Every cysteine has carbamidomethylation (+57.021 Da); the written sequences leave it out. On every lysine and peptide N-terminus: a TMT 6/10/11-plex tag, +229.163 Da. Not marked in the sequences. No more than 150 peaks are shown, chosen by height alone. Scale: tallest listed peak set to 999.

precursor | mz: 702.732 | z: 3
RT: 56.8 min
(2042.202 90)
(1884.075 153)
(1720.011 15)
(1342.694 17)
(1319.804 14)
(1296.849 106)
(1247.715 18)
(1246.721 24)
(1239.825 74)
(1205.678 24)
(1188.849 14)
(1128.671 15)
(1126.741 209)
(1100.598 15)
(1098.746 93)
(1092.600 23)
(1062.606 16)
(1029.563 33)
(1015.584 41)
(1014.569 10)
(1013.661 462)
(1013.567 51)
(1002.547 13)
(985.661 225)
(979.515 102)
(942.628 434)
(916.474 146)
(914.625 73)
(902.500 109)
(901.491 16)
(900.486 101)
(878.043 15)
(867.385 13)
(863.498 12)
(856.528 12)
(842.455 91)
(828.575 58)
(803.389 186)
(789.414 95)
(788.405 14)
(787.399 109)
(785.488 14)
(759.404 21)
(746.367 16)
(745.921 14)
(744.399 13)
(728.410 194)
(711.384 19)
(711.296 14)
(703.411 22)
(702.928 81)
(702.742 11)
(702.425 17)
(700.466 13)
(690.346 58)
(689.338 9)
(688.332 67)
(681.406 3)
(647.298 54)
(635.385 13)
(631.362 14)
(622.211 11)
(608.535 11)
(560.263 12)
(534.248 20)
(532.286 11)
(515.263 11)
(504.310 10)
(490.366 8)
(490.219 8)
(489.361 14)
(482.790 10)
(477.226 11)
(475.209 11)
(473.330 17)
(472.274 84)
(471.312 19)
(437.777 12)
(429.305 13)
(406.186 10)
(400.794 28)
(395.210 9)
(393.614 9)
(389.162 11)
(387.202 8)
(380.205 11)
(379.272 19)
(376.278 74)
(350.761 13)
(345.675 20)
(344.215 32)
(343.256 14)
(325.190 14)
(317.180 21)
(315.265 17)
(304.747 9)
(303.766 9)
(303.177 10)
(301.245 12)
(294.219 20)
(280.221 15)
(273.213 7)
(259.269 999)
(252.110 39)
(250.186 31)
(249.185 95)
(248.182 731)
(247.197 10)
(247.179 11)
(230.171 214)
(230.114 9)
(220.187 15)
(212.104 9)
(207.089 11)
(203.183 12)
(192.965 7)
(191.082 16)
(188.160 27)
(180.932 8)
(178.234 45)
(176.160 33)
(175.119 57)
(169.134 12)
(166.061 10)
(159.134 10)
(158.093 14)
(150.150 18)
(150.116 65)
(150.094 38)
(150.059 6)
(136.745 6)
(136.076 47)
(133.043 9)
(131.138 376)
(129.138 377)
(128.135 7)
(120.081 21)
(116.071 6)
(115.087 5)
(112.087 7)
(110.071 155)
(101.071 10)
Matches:
#1 KLGANAILGVSM[Oxidation]ACAR: confident, 99%
Modified residues: oxidation on M12 | Formula: C84[13C]8H162N24[15N]2O25S2 | Calculated monoisotopic mass: 2105.1855 Da | Share of listed intensity explained: 35% | Bonds covered: 12 of 15 | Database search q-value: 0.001 | Protein match: Enolase (eno, P37869) | Protein's organism: Bacillus subtilis | Precursor neutral mass: 2105.174 Da | Termini: one end was not made by the enzyme | Residues whose order the peaks leave open: N5-A6, S11-M12, C14-A15
Assigned peaks: 175.119: y1 +R, 406.186: y3 +CA, 477.226: y4 +A, 711.296: y6 +SM[Oxidation], 867.385: y8 +GV, 294.219: b1++ +K, 350.761: b2++ +L, 379.272: b3++ +G, 828.575: b4 +A, 1013.661: b6 +NA, 1126.741: b7 +I, 1239.825: b8 +L, 1296.849: b9 +G, 158.093: y1-NH3, 389.162: y3-NH3, 560.263: y5-CH4SO, 647.298: y6-CH4SO, 746.367: y7-CH4SO, 803.389: y8-CH4SO, 916.474: y9-CH4SO, 1029.563: y10-CH4SO, 1100.598: y11-CH4SO, 1342.694: y14-CH4SO, 985.661: a6, 1098.746: a7, 681.406: precursor-CH4SO+++, 702.742: precursor+++, 112.087: immonium R-NH3, 133.043: immonium C(cam), 230.171: whole tag, 128.135: reporter, 129.138: reporter, 131.138: reporter

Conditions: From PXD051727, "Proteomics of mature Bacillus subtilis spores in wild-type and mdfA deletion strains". Origin (species): Bacillus subtilis PY79. enzyme=trypsin. Instrument: Orbitrap Fusion.